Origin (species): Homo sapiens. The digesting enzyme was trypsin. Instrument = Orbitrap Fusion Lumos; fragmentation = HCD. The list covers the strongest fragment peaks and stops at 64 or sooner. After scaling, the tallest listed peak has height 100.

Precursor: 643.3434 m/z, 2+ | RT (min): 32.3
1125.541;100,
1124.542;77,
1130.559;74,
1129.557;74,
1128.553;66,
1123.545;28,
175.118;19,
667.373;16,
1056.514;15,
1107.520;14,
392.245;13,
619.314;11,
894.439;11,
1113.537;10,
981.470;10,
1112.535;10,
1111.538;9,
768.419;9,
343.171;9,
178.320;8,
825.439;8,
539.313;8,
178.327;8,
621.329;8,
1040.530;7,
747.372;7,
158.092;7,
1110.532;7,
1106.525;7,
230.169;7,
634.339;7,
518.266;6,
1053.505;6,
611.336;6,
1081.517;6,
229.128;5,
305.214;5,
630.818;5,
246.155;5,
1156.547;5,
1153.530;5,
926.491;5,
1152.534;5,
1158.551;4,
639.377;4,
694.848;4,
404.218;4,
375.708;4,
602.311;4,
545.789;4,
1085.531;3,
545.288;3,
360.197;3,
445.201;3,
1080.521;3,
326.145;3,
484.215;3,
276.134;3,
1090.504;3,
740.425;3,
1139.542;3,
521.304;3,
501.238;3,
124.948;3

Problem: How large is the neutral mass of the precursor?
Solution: By the relation M = (m/z − 1.00728) × 2, M is 1284.672 Da.

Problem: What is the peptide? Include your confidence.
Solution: [TMTpro]-SFQTGTNAR
Probability correct: 0.99
Other contenders: nothing close

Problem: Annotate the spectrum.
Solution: 175.118 y1+, 246.155 y2+, 360.197 y3+, 518.266 y5+, 619.314 y6+, 747.372 y7+, 894.439 y8+, 392.245 b1+, 539.313 b2+, 667.373 b3+, 768.419 b4+, 825.439 b5+, 926.491 b6+, 1040.530 b7+, 158.092 y1-NH3+, 229.128 y2-NH3+, 343.171 y3-NH3+, 501.238 y5-NH3+, 521.304 b2-H2O+, 639.377 a3+, 740.425 a4+, 634.339 precursor-H2O++, 305.214 whole tag